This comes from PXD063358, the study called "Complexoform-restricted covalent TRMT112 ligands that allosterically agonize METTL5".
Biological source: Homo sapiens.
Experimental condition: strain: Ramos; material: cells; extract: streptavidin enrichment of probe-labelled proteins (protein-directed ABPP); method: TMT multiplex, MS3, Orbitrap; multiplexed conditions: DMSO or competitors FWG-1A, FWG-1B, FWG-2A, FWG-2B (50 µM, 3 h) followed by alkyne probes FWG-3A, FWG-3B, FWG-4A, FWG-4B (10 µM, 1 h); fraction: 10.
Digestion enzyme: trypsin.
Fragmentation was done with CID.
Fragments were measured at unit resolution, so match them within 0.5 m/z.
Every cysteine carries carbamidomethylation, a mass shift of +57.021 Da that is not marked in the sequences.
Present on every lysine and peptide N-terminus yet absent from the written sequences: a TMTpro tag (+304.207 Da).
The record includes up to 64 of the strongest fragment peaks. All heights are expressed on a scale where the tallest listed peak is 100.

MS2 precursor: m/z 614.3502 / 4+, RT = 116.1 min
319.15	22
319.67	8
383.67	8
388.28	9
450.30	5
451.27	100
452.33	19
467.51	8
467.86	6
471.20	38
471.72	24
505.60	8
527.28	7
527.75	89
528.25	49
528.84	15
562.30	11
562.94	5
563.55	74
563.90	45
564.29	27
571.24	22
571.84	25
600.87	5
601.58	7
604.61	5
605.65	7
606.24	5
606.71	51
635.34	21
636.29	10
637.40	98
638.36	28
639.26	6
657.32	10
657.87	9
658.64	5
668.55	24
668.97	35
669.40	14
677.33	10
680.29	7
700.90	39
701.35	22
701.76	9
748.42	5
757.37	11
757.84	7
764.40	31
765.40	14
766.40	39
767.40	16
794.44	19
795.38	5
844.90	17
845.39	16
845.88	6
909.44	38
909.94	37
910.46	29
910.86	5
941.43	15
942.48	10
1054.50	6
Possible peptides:
- DFINFISDKEWK (high)
Formula: C97[13C]21H179N19[15N]6O30; Calculated mass: 2453.3776 Da; Precursor mass error: -2.4 ppm; Intensity explained: 46%; Cleavages seen: 8 of 11; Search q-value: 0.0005; From protein: Thioredoxin-related transmembrane protein 1 (TMX1, Q9H3N1); Position in protein: 122-133; Observed mass: 2453.372 Da; Order taken from the database: D1-I3, D8-K9
Fragment assignments:
- 451.27: y(1)
- 637.40: y(2)
- 527.75: b(6)²⁺
- 766.40: y(3)
- 700.90: y(6)²⁺
- 909.44: b(10)²⁺
- 638.36: y(2)+i
- 571.24: b(7)²⁺
- 319.15: y(2)²⁺
- 794.44: b(4)
- 452.33: y(1)+i
- 844.90: b(9)²⁺
- 767.40: y(3)+i
- 941.43: b(5)
- 562.30: b(7)-H2O²⁺
- 757.37: y(7)²⁺
- 942.48: b(5)+i
- 505.60: y(7)³⁺
- 383.67: y(3)²⁺
- 680.29: b(3)
- 467.86: y(6)³⁺
- 1054.50: b(6)
- 795.38: b(4)+i